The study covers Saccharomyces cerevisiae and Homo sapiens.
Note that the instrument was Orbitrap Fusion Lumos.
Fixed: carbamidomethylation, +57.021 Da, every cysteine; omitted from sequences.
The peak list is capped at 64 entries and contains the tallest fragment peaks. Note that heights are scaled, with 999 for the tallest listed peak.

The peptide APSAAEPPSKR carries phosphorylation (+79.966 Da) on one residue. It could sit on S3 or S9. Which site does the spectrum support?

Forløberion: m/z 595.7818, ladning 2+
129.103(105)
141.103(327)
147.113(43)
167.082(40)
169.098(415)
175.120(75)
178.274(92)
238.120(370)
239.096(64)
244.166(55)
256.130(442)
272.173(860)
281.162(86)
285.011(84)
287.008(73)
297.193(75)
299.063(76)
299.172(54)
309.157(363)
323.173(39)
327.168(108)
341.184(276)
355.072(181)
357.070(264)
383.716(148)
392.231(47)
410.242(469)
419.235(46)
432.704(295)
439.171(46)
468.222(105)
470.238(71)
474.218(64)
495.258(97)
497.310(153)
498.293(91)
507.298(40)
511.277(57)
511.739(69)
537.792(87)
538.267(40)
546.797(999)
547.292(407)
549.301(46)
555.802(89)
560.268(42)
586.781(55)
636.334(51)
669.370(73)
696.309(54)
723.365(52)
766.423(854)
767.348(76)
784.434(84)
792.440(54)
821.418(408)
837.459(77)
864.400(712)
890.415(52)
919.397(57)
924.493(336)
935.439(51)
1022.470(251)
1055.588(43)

The evidence from b3 at 256.130, y7 2+ at 432.704 and y7 at 864.400 fits S9 and not S3. The site turns out to be S9: APSAAEPPS(+79.97)KR.

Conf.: 98%
Marked peaks:
141.103  a2
169.098  b2
175.120  y1
238.120  b3-H2O
256.130  b3
299.172  a4
309.157  b4-H2O
327.168  b4
383.716  y7-H3PO4 2+
419.235  y8-H3PO4 2+
432.704  y7 2+
468.222  y8 2+
511.277  y10-H3PO4 2+
511.739  y9 2+
546.797  precursor-H3PO4 2+
547.292  precursor-H3PO4 2+ isotope
560.268  y10 2+
586.781  precursor-H2O 2+
766.423  y7-H3PO4
837.459  y8-H3PO4
864.400  y7
924.493  y9-H3PO4
935.439  y8
1022.470  y9